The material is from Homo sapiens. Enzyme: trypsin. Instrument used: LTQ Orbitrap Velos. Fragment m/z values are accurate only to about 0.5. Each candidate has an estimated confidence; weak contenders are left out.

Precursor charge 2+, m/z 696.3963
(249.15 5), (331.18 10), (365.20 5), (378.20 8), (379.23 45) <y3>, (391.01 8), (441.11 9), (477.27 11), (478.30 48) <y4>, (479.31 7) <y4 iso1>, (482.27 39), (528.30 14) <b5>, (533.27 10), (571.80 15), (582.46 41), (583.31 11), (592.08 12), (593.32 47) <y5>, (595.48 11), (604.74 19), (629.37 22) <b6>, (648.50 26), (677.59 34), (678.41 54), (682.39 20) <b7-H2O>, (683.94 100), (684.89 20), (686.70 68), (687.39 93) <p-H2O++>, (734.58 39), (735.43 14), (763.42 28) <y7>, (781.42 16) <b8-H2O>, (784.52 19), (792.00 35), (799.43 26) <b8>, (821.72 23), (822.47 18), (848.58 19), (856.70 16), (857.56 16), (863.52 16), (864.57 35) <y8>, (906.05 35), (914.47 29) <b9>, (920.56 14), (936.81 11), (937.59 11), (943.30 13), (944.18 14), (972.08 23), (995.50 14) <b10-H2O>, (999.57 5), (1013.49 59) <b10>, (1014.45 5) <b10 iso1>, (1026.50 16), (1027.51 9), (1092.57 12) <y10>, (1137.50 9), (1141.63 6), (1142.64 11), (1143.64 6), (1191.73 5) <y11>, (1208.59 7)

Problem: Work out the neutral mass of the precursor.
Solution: Using (m/z − 1.00728) × 2, the mass is 1390.778 Da.

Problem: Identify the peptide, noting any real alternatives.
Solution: SLVDLTAVDVPTR[Label:13C(6)] (99%)

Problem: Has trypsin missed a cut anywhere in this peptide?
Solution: Missed sites: 0.